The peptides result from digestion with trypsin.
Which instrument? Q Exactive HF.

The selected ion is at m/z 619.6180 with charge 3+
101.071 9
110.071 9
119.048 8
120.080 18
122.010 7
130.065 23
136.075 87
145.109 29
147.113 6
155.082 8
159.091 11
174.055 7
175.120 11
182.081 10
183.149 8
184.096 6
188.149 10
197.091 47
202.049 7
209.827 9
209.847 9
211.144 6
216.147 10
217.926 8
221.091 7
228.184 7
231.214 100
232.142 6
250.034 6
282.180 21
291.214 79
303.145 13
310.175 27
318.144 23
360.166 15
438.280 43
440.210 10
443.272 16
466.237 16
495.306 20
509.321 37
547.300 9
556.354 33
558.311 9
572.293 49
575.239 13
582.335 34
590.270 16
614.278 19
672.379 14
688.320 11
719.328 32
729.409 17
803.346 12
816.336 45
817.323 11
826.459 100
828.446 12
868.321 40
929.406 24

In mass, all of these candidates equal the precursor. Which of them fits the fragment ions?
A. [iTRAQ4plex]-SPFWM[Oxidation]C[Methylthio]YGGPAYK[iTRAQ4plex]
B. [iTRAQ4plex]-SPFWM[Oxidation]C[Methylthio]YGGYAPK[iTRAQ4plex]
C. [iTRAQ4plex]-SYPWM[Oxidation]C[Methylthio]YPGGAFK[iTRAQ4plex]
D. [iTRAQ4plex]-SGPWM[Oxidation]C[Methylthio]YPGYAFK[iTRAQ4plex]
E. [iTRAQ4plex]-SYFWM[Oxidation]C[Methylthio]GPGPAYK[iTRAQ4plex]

D, sequence [iTRAQ4plex]-SGPWM[Oxidation]C[Methylthio]YPGYAFK[iTRAQ4plex]. Count of matched b and y ions: 2 for A, 2 for B, 5 for C, 10 for D and 2 for E.

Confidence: 0.99
Fragment annotation:
826.459 y6
136.075 Imm-Y
291.214 y1
572.293 b4
438.280 y2
868.321 b6
509.321 y3
719.328 b5
145.109 intact tag
318.144 YPG internal
120.080 Imm-F
729.409 y5
672.379 y4
159.091 Imm-W
155.082 GP internal
221.091 GY internal
232.142 b1